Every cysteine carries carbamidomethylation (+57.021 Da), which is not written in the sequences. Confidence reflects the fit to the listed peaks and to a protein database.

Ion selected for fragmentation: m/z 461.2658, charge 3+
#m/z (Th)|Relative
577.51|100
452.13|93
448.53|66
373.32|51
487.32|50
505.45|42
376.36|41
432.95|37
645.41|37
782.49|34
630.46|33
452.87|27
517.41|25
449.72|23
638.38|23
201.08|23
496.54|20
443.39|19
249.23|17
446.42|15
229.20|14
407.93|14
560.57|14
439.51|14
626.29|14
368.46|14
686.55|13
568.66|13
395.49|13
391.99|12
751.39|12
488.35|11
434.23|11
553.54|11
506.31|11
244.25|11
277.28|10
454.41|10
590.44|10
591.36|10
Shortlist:
1. DLSKPIGALNPTR	0.90
Elemental formula: C60H104N18O19
Calculated mass: 1380.7725 Da
Error: +2.2 ppm
Matched intensity: 42%
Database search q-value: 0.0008
Peak labels:
b2	229.20
y4^2	244.25
y3	373.32
b8^2	391.99
b9-H2O^2	439.51
b9^2	448.53
y4	487.32
y4 iso1	488.35
b10-H2O^2	496.54
b10^2	505.45
y11^2	577.51
b8	782.49

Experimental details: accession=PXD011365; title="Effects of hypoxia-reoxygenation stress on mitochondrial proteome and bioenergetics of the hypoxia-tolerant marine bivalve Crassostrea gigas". The origin of the sample is Magallana gigas. The sample: material: gill mitochondria; extract: phosphoprotein-enriched mitochondrial proteins. Cleaved with trypsin. The technique used to fragment the peptides was CID. Expect fragment mass errors of up to 0.5 m/z.